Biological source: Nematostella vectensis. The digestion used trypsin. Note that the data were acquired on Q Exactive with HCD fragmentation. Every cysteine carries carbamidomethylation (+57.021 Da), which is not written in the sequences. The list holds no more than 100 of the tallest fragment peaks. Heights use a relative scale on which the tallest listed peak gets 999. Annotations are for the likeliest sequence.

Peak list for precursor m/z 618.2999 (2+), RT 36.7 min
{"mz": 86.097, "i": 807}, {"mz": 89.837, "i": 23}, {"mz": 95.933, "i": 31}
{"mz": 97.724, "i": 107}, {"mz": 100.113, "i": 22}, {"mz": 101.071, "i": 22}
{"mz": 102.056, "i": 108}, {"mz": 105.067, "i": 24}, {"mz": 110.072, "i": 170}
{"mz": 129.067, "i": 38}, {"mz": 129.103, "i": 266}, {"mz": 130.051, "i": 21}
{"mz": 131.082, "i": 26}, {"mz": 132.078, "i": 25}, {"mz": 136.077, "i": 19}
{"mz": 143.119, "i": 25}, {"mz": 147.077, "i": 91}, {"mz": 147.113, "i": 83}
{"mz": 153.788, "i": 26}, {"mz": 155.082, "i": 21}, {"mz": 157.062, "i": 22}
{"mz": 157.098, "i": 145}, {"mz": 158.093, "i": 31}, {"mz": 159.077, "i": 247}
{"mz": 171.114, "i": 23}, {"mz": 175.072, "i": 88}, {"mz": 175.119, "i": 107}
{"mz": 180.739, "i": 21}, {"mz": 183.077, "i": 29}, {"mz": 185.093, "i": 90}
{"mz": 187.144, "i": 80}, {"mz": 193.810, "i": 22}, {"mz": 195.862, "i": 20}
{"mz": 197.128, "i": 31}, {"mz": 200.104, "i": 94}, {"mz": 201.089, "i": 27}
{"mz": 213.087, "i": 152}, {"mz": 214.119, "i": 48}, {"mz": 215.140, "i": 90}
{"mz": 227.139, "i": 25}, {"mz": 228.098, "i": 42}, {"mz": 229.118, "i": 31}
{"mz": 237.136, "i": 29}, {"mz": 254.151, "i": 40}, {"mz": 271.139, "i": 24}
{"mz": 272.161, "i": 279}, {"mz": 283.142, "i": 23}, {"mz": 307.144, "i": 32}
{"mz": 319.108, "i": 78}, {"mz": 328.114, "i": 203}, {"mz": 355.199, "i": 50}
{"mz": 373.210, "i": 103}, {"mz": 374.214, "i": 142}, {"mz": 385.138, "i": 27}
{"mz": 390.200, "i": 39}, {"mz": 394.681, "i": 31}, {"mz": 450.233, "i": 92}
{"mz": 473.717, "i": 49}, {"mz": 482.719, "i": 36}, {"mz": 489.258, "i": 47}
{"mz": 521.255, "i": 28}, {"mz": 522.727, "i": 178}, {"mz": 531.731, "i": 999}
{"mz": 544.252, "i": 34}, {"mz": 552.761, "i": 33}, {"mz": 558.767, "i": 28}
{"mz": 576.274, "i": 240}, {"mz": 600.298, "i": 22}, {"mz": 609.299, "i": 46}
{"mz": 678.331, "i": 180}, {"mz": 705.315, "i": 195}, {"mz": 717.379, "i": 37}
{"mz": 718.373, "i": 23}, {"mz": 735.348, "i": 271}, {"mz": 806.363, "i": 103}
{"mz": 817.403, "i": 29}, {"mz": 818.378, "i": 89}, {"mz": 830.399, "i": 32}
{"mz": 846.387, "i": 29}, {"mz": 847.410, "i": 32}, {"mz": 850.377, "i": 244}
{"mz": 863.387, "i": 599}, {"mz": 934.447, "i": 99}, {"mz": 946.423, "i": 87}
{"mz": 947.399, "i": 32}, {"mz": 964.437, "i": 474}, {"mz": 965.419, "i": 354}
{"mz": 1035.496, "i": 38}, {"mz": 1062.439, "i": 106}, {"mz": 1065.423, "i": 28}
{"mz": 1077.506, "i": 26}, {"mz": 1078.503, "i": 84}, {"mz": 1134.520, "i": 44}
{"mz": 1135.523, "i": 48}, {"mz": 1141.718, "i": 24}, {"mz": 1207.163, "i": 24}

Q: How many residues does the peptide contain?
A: Number of residues: 13.

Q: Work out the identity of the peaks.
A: 175.119: y1 | 374.214: y4 | 576.274: y6 | 705.315: y7 | 806.363: y8 | 863.387: y9 | 964.437: y10 | 482.719: y10++ | 1077.506: y11 | 159.077: b2 | 272.161: b3 | 373.210: b4 | 158.093: y1-NH3 | 394.681: y8-H2O++ | 946.423: y10-H2O | 947.399: y10-NH3 | 473.717: y10-H2O++ | 558.767: y12-H2O++ | 254.151: b3-H2O | 355.199: b4-H2O | 131.082: a2 | 609.299: prec-H2O++ | 200.104: internal GAA | 86.097: immonium L/I | 102.056: immonium E

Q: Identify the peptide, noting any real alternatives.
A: TGLTGTESDGAAR
Confidence in the match: high